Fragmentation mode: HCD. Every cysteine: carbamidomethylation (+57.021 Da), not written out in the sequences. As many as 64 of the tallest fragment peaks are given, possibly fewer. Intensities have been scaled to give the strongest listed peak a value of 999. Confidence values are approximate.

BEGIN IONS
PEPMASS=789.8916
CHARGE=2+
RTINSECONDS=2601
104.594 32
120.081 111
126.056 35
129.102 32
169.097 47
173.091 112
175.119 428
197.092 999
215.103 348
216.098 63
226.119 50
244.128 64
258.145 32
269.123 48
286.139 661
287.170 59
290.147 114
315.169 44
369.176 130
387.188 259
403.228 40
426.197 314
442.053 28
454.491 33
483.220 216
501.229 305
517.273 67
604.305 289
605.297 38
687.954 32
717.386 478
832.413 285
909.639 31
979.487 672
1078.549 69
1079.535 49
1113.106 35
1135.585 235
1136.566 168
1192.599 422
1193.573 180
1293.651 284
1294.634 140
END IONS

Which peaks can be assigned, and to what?
120.081 = F immonium, 173.091 = internal-AT, 175.119 = y1, 197.092 = b2-H2O, 215.103 = b2, 216.098 = internal-TGG, 226.119 = internal-AAT-H2O, 244.128 = internal-AAT, 258.145 = a3, 286.139 = b3, 290.147 = y2, 315.169 = internal-ISN, 369.176 = b4-H2O, 387.188 = b4, 403.228 = y3, 426.197 = b5-H2O, 483.220 = b6-H2O, 501.229 = b6, 517.273 = y4, 604.305 = y5, 717.386 = y6, 832.413 = y7, 979.487 = y8, 1078.549 = y9, 1135.585 = y10, 1192.599 = y11, 1293.651 = y12

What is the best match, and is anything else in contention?
[+42.0106]-TAATGGVFDISNLDR
Est. probability: 0.99

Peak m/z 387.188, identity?
For m/z 387.188, the assignment is b4: the first 4 residues (TAAT), charge 1+.

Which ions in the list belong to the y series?
y1, y2, y3, y4, y5, y6, y7, y8, y9, y10, y11 and y12.

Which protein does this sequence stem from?
Creatine kinase U-type, mitochondrial (CKMT1A, P12532), residues 360 to 374.

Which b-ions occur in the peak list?
b2, b3, b4 and b6.